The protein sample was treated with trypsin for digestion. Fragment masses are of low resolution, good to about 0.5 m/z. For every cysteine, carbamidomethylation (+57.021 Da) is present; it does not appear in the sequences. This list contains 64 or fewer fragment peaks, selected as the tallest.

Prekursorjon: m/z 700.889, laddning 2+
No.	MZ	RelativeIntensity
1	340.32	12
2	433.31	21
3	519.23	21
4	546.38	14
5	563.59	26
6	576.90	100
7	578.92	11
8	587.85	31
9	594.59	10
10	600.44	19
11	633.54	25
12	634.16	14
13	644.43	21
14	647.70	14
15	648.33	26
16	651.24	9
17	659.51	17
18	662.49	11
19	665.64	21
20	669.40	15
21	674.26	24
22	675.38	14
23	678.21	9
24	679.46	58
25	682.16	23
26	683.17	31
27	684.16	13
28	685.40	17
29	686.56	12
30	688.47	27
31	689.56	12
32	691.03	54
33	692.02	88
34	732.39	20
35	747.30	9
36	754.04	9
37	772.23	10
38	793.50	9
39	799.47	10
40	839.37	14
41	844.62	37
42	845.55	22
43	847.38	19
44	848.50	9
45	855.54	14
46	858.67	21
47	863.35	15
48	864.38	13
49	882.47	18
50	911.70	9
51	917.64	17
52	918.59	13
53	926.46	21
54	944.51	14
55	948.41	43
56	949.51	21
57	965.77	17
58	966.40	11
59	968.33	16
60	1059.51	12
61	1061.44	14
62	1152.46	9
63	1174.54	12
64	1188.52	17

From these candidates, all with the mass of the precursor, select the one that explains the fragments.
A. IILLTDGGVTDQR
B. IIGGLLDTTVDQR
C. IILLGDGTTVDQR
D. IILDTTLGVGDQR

A = IILLTDGGVTDQR.

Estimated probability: 0.99
What each peak is:
692.02 parent-H2O(2+)
948.41 y(9)
587.85 y(11)(2+)
644.43 y(12)(2+)
519.23 y(4)
949.51 y(9)+i
732.39 y(7)
847.38 y(8)
882.47 b(9)
669.40 b(6)
1061.44 y(10)
340.32 b(3)
1174.54 y(11)
848.50 y(8)+i